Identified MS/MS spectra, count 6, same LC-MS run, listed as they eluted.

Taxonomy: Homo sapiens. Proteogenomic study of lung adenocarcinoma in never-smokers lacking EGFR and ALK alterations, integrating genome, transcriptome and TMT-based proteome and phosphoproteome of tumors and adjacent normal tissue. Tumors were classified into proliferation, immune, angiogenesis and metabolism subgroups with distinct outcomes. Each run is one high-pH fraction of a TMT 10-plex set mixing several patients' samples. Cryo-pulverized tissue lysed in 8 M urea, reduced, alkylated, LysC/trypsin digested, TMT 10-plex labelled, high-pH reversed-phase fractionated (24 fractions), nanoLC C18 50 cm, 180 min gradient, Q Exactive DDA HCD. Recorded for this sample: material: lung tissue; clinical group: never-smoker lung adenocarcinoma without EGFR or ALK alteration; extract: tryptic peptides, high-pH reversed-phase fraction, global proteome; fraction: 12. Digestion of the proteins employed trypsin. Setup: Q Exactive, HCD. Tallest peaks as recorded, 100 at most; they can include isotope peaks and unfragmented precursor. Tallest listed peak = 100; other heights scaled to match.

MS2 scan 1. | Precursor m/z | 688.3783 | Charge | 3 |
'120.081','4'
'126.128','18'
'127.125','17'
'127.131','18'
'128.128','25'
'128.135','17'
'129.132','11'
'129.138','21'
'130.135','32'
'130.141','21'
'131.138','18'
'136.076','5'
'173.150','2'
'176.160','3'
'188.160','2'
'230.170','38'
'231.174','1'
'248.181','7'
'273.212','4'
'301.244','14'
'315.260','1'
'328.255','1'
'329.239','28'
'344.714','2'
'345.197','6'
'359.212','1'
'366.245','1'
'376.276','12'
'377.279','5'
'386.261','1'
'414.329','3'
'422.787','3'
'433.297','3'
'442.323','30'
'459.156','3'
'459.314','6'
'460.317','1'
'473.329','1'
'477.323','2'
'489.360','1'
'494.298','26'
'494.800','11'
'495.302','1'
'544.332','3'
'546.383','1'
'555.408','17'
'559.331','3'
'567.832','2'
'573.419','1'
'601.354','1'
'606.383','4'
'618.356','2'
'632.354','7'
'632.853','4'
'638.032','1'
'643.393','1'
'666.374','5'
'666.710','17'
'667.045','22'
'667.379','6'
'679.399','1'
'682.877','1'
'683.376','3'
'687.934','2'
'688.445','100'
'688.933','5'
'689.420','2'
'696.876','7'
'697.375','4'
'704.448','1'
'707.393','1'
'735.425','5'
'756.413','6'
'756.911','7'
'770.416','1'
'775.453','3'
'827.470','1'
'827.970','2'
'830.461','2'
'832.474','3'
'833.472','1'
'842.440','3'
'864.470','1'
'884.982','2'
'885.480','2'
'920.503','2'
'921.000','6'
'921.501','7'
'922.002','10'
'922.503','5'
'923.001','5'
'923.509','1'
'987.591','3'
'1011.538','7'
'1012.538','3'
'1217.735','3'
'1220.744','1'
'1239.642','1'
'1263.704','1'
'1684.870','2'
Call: (tmt)-DGK(tmt)LDFEEFM(ox)K(tmt) via the M+1 peak
Confidence: 0.99
Competing matches: n/a
Modifications: a TMT 6/10/11-plex tag on the N-terminus, a TMT 6/10/11-plex tag on K3, oxidation on M10 and a TMT 6/10/11-plex tag on K11
Matched intensity: 54%
Stretches of unproven order: G2-D5
Ions assigned: immonium F (120.081), reporter (126.128), reporter (127.125), reporter (127.131), reporter (128.128), reporter (128.135), reporter (129.132), reporter (129.138), reporter (130.135), reporter (130.141), reporter (131.138), whole tag (230.170), whole tag isotope (231.174), b(1) (345.197), y(1) (376.276), y(1) isotope (377.279), y(2)-CH4SO (459.314), y(2)-CH4SO isotope (460.317), b(5)^2+ (494.298), b(5)^2+ isotope (494.800), b(5)^2+ 2nd isotope (495.302), b(6)^2+ (567.832), y(3)-CH4SO (606.383), b(7)^2+ (632.354), b(7)^2+ isotope (632.853), parent-CH4SO^3+ (666.710), parent-CH4SO^3+ isotope (667.045), parent-CH4SO^3+ 2nd isotope (667.379), b(8)^2+ (696.876), b(8)^2+ isotope (697.375), y(4)-CH4SO (735.425), b(9)^2+ (770.416), y(5)-CH4SO (864.470), b(5) (987.591), y(6)-CH4SO (1011.538), y(6)-CH4SO isotope (1012.538), y(8)-CH4SO (1239.642), b(7) (1263.704)

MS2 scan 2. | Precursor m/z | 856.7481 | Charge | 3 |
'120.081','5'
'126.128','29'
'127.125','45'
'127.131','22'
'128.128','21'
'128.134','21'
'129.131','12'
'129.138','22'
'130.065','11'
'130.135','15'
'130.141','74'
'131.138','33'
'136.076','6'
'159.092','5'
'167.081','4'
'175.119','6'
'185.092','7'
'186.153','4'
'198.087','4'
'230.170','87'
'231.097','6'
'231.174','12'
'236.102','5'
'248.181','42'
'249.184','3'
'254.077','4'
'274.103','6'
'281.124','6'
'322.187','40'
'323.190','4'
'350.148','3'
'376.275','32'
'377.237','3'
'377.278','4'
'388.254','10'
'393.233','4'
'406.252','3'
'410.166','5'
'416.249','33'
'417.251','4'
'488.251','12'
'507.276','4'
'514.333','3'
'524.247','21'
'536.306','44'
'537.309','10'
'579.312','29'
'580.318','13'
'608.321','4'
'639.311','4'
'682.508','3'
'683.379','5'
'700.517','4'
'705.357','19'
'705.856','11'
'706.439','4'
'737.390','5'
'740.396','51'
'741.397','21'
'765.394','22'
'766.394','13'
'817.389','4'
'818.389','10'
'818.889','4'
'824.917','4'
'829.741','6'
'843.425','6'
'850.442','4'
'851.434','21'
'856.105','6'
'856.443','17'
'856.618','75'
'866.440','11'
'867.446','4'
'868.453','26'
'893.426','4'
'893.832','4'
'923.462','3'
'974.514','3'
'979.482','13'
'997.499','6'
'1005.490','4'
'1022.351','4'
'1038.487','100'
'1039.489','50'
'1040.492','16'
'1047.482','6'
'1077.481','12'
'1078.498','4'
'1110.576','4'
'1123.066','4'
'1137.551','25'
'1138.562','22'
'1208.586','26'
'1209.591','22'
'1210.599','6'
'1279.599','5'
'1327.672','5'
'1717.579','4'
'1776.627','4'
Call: (tmt)-WYWTGDVATM(ox)NEQGFC(cam)K(tmt) via the M+1 peak
Confidence: 0.85
Competing matches: n/a
Modifications: a TMT 6/10/11-plex tag on the N-terminus, oxidation on M10, carbamidomethylation on C16 and a TMT 6/10/11-plex tag on K17
Matched intensity: 70%
Stretches of unproven order: T9-N11
Ions assigned: immonium F (120.081), reporter (126.128), reporter (127.125), reporter (127.131), reporter (128.128), reporter (128.134), reporter (129.131), reporter (129.138), reporter (130.135), reporter (130.141), reporter (131.138), immonium Y (136.076), immonium W (159.092), whole tag (230.170), whole tag isotope (231.174), int(TGD) (274.103), int(YW) (350.148), y(1) (376.275), y(1) isotope (377.278), a(1) (388.254), b(1) (416.249), b(1) isotope (417.251), y(2) (536.306), y(2) isotope (537.309), b(2) (579.312), b(2) isotope (580.318), y(3) (683.379), a(3) (737.390), y(4) (740.396), y(4) isotope (741.397), b(3) (765.394), b(3) isotope (766.394), y(5)-NH3 (851.434), b(4) (866.440), b(4) isotope (867.446), y(5) (868.453), b(5) (923.462), y(6)-H2O (979.482), y(6) (997.499), b(6) (1038.487), b(6) isotope (1039.489), b(6) 2nd isotope (1040.492), b(7) (1137.551), b(7) isotope (1138.562), b(8) (1208.586), b(8) isotope (1209.591), b(8) 2nd isotope (1210.599)

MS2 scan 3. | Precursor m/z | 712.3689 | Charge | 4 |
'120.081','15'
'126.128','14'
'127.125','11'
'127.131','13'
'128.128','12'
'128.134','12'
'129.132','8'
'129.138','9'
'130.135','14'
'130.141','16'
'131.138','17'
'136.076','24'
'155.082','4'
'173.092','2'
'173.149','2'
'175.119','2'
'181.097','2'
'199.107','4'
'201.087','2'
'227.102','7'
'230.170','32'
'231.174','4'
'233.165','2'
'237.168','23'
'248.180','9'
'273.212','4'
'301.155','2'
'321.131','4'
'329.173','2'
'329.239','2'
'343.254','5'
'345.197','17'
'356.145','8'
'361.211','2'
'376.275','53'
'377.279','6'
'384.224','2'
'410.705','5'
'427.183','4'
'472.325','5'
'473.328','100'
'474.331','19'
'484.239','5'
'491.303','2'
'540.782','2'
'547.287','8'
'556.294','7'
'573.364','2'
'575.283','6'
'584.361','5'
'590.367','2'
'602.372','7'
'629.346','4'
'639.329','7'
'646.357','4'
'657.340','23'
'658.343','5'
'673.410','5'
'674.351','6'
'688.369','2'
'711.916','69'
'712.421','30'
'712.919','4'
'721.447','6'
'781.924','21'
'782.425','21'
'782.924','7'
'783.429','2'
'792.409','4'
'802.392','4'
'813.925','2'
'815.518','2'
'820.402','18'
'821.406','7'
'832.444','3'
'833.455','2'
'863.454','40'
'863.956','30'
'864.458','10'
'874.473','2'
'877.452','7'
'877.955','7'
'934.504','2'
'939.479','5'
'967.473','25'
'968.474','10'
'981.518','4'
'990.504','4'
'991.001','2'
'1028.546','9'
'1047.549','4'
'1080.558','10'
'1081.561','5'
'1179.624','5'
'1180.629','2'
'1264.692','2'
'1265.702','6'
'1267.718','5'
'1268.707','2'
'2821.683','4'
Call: (tmt)-DPNTYFIVGTAM(ox)VYPEEAEPK(tmt) via the M+1 peak
Confidence: 0.99
Competing matches: n/a
Modifications: a TMT 6/10/11-plex tag on the N-terminus, oxidation on M12 and a TMT 6/10/11-plex tag on K21
Matched intensity: 61%
Stretches of unproven order: P2-N3, G9-Y14, P15-E17
Ions assigned: immonium F (120.081), reporter (126.128), reporter (127.125), reporter (127.131), reporter (128.128), reporter (128.134), reporter (129.132), reporter (129.138), reporter (130.135), reporter (130.141), reporter (131.138), immonium Y (136.076), int(TA-H2O) (155.082), int(TA) (173.092), int(PE-CO) (199.107), int(EA) (201.087), int(PE) (227.102), whole tag (230.170), whole tag isotope (231.174), y(2)^2+ (237.168), b(1) (345.197), int(PEE) (356.145), y(1) (376.275), y(1) isotope (377.279), int(PEEA) (427.183), y(2) (473.328), y(2) isotope (474.331), b(3) (556.294), y(3)-H2O (584.361), y(3) (602.372), a(4) (629.346), b(4)-H2O (639.329), b(4) (657.340), b(4) isotope (658.343), y(4) (673.410), a(5) (792.409), b(5)-H2O (802.392), b(5) (820.402), b(5) isotope (821.406), a(6) (939.479), b(6) (967.473), b(6) isotope (968.474), y(7) (1028.546), b(7) (1080.558), b(7) isotope (1081.561), b(8) (1179.624), b(8) isotope (1180.629)

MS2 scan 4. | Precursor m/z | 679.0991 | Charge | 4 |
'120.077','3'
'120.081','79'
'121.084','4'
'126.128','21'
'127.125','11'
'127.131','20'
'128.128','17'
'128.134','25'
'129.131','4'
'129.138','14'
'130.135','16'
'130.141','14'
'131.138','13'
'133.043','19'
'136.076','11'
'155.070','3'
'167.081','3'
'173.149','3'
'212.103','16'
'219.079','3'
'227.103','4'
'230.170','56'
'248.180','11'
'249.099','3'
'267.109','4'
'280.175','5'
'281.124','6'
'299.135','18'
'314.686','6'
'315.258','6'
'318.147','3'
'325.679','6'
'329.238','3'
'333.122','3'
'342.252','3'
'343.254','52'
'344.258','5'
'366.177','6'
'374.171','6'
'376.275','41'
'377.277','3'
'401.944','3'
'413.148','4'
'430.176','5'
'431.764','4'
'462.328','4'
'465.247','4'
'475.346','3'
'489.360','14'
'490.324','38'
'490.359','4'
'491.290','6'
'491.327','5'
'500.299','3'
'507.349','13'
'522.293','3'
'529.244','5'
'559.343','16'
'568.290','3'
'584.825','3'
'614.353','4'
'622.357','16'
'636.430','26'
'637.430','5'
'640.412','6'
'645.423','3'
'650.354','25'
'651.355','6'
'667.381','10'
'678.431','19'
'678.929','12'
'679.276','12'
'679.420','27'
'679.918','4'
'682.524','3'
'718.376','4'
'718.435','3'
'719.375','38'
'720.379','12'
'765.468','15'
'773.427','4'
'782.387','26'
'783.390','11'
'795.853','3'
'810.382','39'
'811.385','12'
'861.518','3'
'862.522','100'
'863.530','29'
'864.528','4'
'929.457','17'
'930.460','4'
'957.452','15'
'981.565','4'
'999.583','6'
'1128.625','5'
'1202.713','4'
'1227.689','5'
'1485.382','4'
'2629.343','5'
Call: (tmt)-LFC(cam)C(cam)FPNSMVVEHPEFLK(tmt) via the M+1 peak
Confidence: 0.98
Competing matches: n/a
Modifications: a TMT 6/10/11-plex tag on the N-terminus, carbamidomethylation on C3, carbamidomethylation on C4 and a TMT 6/10/11-plex tag on K18
Matched intensity: 77%
Stretches of unproven order: P6-V10
Ions assigned: immonium F (120.081), immonium F isotope (121.084), reporter (126.128), reporter (127.125), reporter (127.131), reporter (128.128), reporter (128.134), reporter (129.131), reporter (129.138), reporter (130.135), reporter (130.141), reporter (131.138), immonium C(cam) (133.043), int(PN) (212.103), int(SM) (219.079), int(PE) (227.103), whole tag (230.170), int(EH-H2O) (249.099), int(EH) (267.109), int(PNS-H2O) (281.124), int(PNS) (299.135), a(1) (315.258), int(SMV) (318.147), int(NSM) (333.122), b(1) (343.254), b(1) isotope (344.258), int(VEH) (366.177), int(PEF) (374.171), y(1) (376.275), y(1) isotope (377.277), int(PNSM) (430.176), y(5)^2+ (431.764), a(2) (462.328), int(VVEH) (465.247), y(2) (489.360), b(2) (490.324), y(6)-H2O^2+ (491.290), b(2) isotope (491.327), y(6)^2+ (500.299), int(PNSMV) (529.244), y(8)^2+ (614.353), a(3) (622.357), y(3) (636.430), y(3) isotope (637.430), b(3) (650.354), b(3) isotope (651.355), y(4) (765.468), a(4) (782.387), a(4) isotope (783.390), b(4) (810.382), b(4) isotope (811.385), y(5) (862.522), y(5) isotope (863.530), y(5) 2nd isotope (864.528), a(5) (929.457), a(5) isotope (930.460), b(5) (957.452), y(6)-H2O (981.565), y(6) (999.583), y(7) (1128.625), y(8) (1227.689)

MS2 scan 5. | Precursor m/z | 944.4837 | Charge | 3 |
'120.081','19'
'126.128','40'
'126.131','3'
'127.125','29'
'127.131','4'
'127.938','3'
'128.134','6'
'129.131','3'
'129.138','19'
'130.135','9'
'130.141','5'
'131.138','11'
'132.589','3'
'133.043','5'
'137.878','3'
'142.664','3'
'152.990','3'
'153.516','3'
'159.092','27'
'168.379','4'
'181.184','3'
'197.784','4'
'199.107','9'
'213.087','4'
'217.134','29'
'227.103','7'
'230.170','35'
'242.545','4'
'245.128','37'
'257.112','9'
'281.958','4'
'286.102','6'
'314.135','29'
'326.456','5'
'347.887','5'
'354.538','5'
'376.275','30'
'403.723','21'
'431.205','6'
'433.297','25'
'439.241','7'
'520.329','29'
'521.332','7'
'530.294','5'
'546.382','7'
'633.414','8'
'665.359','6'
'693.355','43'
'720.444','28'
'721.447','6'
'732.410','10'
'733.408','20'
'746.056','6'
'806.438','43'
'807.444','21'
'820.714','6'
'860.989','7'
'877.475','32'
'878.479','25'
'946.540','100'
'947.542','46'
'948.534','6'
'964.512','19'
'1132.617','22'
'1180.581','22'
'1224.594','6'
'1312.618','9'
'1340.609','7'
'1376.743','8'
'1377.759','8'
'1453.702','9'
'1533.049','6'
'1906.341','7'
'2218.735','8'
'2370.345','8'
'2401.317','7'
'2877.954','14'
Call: (tmt)-WNYIASSEC(cam)LPFWPESLSGK(tmt) via the M+2 peak
Confidence: 0.99
Competing matches: n/a
Modifications: a TMT 6/10/11-plex tag on the N-terminus, carbamidomethylation on C9 and a TMT 6/10/11-plex tag on K20
Matched intensity: 80%
Stretches of unproven order: W1-N2, S7-E8, P11-F12, P14-E15
Ions assigned: immonium F (120.081), reporter (126.128), reporter (126.131), reporter (127.125), reporter (127.131), reporter (128.134), reporter (129.131), reporter (129.138), reporter (130.135), reporter (130.141), reporter (131.138), immonium C(cam) (133.043), immonium W (159.092), int(PE-CO) (199.107), int(PF-CO) (217.134), int(PE) (227.103), whole tag (230.170), int(PF) (245.128), int(PES) (314.135), y(1) (376.275), int(PFW) (431.205), y(2) (433.297), y(3) (520.329), y(3) isotope (521.332), b(2) (530.294), y(4) (633.414), a(3) (665.359), b(3) (693.355), y(5) (720.444), y(5) isotope (721.447), b(4) (806.438), b(4) isotope (807.444), b(5) (877.475), b(5) isotope (878.479), y(7) (946.540), y(7) isotope (947.542), b(6) (964.512), y(8) (1132.617), b(8) (1180.581), a(9) (1312.618), b(9) (1340.609), y(10) (1376.743), b(10) (1453.702)

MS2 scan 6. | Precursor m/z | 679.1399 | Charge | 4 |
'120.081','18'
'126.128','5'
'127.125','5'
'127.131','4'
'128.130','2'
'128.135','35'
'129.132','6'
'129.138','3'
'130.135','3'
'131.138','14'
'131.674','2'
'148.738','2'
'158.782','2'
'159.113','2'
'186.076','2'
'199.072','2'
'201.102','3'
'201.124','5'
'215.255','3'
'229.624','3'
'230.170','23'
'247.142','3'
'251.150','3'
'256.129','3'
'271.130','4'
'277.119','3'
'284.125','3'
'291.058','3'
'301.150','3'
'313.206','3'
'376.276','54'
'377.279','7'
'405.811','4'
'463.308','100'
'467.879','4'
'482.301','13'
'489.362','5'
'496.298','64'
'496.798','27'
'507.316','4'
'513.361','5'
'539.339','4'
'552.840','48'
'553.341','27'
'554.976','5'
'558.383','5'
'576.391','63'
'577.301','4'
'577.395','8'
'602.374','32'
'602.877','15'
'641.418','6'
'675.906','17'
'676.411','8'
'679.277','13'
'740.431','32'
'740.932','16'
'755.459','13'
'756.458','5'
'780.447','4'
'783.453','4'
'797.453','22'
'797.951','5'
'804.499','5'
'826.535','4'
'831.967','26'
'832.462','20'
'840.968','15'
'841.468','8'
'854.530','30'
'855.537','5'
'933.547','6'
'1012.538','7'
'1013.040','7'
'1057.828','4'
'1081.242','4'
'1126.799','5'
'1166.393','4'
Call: (tmt)-GLLQNVHLVFENSVEDILSK(tmt) via the M+1 peak
Confidence: 0.99
Competing matches: n/a
Modifications: a TMT 6/10/11-plex tag on the N-terminus and a TMT 6/10/11-plex tag on K20
Matched intensity: 88%
Stretches of unproven order: G1-L3
Ions assigned: immonium F (120.081), reporter (126.128), reporter (127.125), reporter (127.131), reporter (128.130), reporter (128.135), reporter (129.132), reporter (129.138), reporter (130.135), reporter (131.138), int(LS) (201.124), whole tag (230.170), int(VF) (247.142), int(HL) (251.150), int(FE) (277.119), int(NSV) (301.150), y(1) (376.276), y(1) isotope (377.279), y(2) (463.308), b(7)^2+ (496.298), b(7)^2+ isotope (496.798), b(3) (513.361), b(8)^2+ (552.840), b(8)^2+ isotope (553.341), y(3)-H2O (558.383), y(3) (576.391), y(3) isotope (577.395), b(9)^2+ (602.374), b(9)^2+ isotope (602.877), b(4) (641.418), b(10)^2+ (675.906), b(10)^2+ isotope (676.411), b(11)^2+ (740.431), b(11)^2+ isotope (740.932), b(5) (755.459), b(5) isotope (756.458), b(12)^2+ (797.453), b(12)^2+ isotope (797.951), y(5) (804.499), a(6) (826.535), b(13)-H2O^2+ (831.967), b(13)-H2O^2+ isotope (832.462), b(13)^2+ (840.968), b(13)^2+ isotope (841.468), b(6) (854.530), b(6) isotope (855.537), y(6) (933.547), b(16)^2+ (1012.538), b(16)^2+ isotope (1013.040)